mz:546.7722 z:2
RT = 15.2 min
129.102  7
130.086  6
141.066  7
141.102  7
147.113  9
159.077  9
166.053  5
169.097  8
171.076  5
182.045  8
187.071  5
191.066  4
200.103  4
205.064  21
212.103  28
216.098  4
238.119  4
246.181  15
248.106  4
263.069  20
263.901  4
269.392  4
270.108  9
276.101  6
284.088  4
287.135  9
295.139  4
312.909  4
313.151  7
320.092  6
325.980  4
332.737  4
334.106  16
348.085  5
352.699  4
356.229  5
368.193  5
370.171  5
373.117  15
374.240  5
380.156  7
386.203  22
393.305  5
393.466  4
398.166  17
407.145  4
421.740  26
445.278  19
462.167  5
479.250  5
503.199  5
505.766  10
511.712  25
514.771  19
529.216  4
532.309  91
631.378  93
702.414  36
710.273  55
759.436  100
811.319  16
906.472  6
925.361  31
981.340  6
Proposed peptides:
1. ADM[Oxidation]GAVSAQVK - confident, 99%
Modifications: oxidation on M3
Chemical formula: C44H77N13O17S
Backbone bonds with an ion: 9 of 10
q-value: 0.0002
Taxon: Candidatus Thiodictyon
Precursor neutral mass: 1091.530 Da
Ions assigned: 129.102 y1-H2O, 130.086 y1-NH3, 147.113 y1, 159.077 a2, 187.071 b2, 200.103 AQ internal, 205.064 M[Oxidation]G internal, 246.181 y2, 263.069 DM[Oxidation] internal, 270.108 b3-CH4SO, 276.101 M[Oxidation]GA internal, 287.135 SAQ internal, 320.092 DM[Oxidation]G internal, 334.106 b3, 356.229 y3-H2O, 373.117 b4-H2O, 374.240 y3, 386.203 VSAQ internal, 398.166 b5-CH4SO, 445.278 y4, 462.167 b5, 514.771 precursor-CH4SO(2+), 532.309 y5, 631.378 y6, 702.414 y7, 759.436 y8, 906.472 y9

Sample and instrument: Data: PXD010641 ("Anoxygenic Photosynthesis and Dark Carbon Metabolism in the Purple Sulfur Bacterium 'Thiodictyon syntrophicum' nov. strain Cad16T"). Species: Candidatus Thiodictyon syntrophicum str. Cad16. Experimental condition: strain: Cad16T; genome: GCA_002813775.1; material: cells from in situ dialysis bag culture; medium: autotrophic Pfennig's medium II; setting: Lake Cadagno chemocline, in situ. Protease used: trypsin. Precursors were fragmented using HCD; instrument: Q Exactive.